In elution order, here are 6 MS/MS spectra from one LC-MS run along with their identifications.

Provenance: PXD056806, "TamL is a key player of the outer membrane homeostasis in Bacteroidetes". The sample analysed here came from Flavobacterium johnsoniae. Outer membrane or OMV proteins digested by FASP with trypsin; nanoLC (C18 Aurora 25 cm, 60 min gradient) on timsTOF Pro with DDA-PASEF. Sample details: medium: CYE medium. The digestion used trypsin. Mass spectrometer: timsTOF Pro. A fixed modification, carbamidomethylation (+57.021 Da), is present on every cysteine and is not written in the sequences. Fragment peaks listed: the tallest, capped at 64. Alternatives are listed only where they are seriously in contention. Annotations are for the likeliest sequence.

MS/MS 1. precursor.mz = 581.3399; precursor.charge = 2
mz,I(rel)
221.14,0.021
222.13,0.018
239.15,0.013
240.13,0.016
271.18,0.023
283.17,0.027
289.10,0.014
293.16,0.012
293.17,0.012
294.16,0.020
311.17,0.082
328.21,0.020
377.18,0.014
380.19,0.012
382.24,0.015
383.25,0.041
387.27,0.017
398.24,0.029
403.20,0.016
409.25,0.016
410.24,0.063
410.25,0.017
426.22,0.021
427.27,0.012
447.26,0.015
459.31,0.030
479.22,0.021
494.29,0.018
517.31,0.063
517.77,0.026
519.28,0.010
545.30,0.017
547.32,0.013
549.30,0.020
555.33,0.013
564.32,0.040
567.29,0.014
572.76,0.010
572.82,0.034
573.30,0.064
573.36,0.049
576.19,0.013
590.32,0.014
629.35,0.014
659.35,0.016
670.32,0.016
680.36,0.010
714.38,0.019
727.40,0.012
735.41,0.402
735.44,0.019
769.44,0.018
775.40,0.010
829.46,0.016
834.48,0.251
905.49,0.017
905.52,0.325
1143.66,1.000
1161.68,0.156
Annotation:
  387.27 y3 +VLR
  735.41 y6 +YNA
  834.48 y7 +V
  905.52 y8 +A
  517.31 y9 2+ +K
  427.27 b4
  590.32 b5 +Y
  775.40 b7 +NA
  494.29 b9 2+ +VL
  271.18 y2-NH3
  555.33 y5-NH3
  239.15 b2-H2O
  240.13 b2-NH3
  311.17 b3-NH3
  409.25 b4-H2O
  410.24 b4-NH3
  573.30 b5-NH3
  572.82 prec-NH3 2+
  377.18 int(VYN)
  398.24 int(NAVL)
Rank 1: QKAVYNAVLR 99%

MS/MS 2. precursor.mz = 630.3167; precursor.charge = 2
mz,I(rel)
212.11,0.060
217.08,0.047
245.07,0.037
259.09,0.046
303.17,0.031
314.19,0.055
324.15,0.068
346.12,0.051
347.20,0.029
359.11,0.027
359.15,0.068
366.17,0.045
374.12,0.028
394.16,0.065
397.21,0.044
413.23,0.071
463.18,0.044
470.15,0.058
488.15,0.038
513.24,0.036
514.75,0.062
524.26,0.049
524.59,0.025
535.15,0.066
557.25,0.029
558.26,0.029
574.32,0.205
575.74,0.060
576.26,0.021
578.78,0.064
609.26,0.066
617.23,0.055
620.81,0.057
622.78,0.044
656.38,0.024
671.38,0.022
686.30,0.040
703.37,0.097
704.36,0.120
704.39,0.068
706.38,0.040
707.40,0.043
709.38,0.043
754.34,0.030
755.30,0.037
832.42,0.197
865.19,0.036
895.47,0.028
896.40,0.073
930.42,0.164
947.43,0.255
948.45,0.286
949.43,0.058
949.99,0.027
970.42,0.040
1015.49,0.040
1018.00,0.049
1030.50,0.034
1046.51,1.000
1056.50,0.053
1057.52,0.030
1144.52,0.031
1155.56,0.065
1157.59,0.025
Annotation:
  347.20 y3 +TAR
  574.32 y5 +NI
  703.37 y6 +E
  832.42 y7 +E
  947.43 y8 +D
  1046.51 y9 +V
  557.25 b5
  686.30 b6 +E
  930.42 y8-NH3
  514.75 y9-H2O 2+
  896.40 b8-NH3
  259.09 int(EE)
  374.12 int(DEE)
Rank 1: NVVDEENITAR 99%

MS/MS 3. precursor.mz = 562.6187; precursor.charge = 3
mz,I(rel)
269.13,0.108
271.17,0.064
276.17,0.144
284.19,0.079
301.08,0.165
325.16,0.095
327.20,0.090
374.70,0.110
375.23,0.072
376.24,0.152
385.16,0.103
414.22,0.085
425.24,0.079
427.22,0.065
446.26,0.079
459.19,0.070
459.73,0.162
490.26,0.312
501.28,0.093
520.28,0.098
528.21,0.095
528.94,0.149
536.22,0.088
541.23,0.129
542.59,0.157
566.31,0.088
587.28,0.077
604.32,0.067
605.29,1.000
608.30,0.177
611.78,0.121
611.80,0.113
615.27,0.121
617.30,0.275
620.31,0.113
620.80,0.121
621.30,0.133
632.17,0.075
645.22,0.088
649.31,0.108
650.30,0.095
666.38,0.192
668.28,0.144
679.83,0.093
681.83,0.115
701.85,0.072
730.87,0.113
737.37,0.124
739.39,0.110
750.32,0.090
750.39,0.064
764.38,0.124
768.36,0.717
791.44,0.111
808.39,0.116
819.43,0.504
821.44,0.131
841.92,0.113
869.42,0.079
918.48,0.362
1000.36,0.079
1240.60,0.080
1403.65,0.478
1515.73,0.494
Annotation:
  375.23 y3 +SIR
  490.26 y4 +D
  605.29 y5 +D
  768.36 y6 +Y
  620.31 y10 2+
  1515.73 y12 +LY
  284.19 b3 +GLL
  819.43 b7
  918.48 b8 +V
  271.17 y2-NH3
  587.28 y5-H2O
  611.78 y10-NH3 2+
  520.28 int(LYKD)
  620.80 y10 2+ iso1
Rank 1: GLLYKDEVYDDSIR 99%

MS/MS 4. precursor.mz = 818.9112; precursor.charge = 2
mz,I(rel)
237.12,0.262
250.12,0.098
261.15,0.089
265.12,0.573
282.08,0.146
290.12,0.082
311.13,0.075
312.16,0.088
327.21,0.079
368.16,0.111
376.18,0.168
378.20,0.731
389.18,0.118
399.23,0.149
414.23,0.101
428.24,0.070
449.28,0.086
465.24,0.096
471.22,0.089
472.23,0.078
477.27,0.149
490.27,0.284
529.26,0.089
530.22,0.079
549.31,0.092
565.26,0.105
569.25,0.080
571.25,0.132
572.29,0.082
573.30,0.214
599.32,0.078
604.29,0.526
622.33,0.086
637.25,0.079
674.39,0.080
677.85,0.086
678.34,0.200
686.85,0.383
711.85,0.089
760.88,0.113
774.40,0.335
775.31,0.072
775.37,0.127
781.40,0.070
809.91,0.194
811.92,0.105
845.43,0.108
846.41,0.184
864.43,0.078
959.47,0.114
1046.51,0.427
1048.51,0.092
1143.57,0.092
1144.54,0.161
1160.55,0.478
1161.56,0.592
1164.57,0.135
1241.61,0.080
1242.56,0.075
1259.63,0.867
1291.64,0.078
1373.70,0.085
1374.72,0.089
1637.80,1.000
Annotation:
  261.15 y2 +NK
  376.18 y3 +D
  604.29 y5 +DI
  774.40 y7 +GI
  845.43 y8 +A
  959.47 y9 +N
  1046.51 y10 +S
  1160.55 y11 +N
  1259.63 y12 +V
  686.85 y13 2+ +I
  265.12 b2 +TY
  378.20 b3 +I
  477.27 b4 +V
  678.34 b6 +NS
  472.23 y4-NH3
  1241.61 y12-H2O
  677.85 y13-H2O 2+
  573.30 b5-H2O
  775.37 b7-NH3
  846.41 b8-NH3
  237.12 a2
  449.28 a4
  809.91 prec-H2O 2+
  327.21 int(IVN)
  414.23 int(IVNS)
  1161.56 y11 iso1
Rank 1: TYIVNSNAGIDIDNK 99%

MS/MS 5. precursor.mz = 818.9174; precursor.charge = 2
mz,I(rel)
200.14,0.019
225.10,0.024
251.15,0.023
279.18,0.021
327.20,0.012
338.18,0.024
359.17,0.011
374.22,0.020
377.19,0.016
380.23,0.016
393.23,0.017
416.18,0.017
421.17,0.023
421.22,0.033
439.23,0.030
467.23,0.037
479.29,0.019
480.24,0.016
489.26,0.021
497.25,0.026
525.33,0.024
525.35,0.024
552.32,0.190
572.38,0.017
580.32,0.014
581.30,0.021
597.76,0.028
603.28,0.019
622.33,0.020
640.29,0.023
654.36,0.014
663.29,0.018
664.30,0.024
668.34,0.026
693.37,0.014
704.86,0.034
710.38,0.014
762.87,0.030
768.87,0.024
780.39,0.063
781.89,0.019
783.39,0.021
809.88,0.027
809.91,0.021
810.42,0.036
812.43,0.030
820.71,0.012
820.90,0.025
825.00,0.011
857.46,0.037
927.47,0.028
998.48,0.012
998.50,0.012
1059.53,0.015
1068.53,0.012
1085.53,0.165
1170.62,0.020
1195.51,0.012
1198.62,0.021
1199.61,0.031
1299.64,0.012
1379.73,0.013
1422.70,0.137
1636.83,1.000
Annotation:
  338.18 y2 +YR
  467.23 y3 +E
  580.32 y4 +L
  780.39 y6 +AE
  927.47 y7 +F
  998.50 y8 +A
  1085.53 y9 +S
  1198.62 y10 +L
  668.34 y11 2+ +H
  1422.70 y12 +S
  439.23 b4
  552.32 b5 +L
  710.38 b7 +SA
  857.46 b8 +F
  1170.62 b11 +AEL
  1299.64 b12 +E
  421.22 b4-H2O
  809.91 prec-H2O 2+
  810.42 prec-NH3 2+
  1636.83 prec
  377.19 int(SAFA)
Rank 1: LTSHLSAFAELEYR 99%

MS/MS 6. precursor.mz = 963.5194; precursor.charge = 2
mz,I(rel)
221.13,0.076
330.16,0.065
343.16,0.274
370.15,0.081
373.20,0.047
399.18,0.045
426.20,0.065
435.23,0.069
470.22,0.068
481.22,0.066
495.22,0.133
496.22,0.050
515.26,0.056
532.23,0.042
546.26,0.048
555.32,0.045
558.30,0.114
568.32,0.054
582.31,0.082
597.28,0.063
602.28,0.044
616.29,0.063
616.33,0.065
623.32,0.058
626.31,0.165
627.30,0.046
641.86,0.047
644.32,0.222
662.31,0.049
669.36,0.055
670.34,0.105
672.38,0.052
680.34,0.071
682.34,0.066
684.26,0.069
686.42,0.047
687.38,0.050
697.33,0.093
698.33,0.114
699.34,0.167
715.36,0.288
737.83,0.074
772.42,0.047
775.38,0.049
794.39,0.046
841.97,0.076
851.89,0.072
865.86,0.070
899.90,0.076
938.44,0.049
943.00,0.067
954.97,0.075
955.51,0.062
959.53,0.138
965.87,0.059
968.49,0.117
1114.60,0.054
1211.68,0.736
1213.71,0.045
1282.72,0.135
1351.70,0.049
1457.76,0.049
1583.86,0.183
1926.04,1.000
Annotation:
  558.30 y6
  1114.60 y12
  1211.68 y13 +P
  641.86 y14 2+ +A
  1583.86 y17 +TSL
  841.97 y18 2+ +V
  343.16 b3 +NEV
  644.32 b6 +TSL
  715.36 b7 +A
  968.49 b10 +PGV
  626.31 b6-H2O
  627.30 b6-NH3
  698.33 b7-NH3
  794.39 b8-H2O
  1351.70 b14-NH3
  616.33 a6
  330.16 int(EVT)
  373.20 int(TSLA)
Rank 1: NEVTSLAPGVTSVLGGPTAR 90%